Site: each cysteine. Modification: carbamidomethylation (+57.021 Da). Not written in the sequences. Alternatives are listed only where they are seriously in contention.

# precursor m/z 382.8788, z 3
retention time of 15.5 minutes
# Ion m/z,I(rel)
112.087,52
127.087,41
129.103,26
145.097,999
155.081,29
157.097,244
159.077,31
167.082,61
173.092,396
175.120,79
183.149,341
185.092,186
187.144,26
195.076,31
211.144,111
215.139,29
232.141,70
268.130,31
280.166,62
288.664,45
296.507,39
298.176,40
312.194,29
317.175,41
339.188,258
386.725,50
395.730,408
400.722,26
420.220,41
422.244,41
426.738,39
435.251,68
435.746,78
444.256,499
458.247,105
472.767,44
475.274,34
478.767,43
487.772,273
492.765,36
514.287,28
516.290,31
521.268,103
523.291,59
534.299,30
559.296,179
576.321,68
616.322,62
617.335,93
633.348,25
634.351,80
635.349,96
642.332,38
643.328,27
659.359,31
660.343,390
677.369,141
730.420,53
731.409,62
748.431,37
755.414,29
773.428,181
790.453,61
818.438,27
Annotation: {"y1 +R": 175.12, "y2 +G": 232.14, "y4 +SR": 475.27, "y5 +T": 576.32, "y5++": 288.66, "y6 +T": 677.37, "y6++": 339.19, "y7 +L": 790.45, "y7++": 395.73, "y8++ +P": 444.26, "y8+++": 296.51, "y9++ +S": 487.77, "y10++ +A": 523.29, "b2 +TA": 173.09, "b9++": 458.25, "y5-NH3": 559.30, "y6-H2O": 659.36, "y6-NH3": 660.34, "y7-NH3": 773.43, "y7-H2O++": 386.73, "y8-H2O++": 435.25, "y8-NH3++": 435.75, "y9-H2O++": 478.77, "y10-H2O++": 514.29, "b2-H2O": 155.08, "a2": 145.10, "internal SP-CO": 157.10, "internal AS": 159.08, "internal SP-H2O": 167.08, "internal PL-CO": 183.15, "internal SP": 185.09, "internal LT-CO": 187.14, "internal PL": 211.14, "internal LT": 215.14, "internal SPL-H2O": 280.17, "internal SPL": 298.18, "internal PLT": 312.19, "Imm-R-NH3": 112.09}
First choice: TASPLTTSRGR (confident, 99%)
Mods: none
Theoretical neutral mass: 1145.6153 Da
Backbone bonds with an ion: 9 of 10
Observed mass: 1145.615 Da
Order not shown by the fragments: S8-R9

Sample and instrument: Ion dissociation was performed by HCD. The sample consists of synthetic peptides.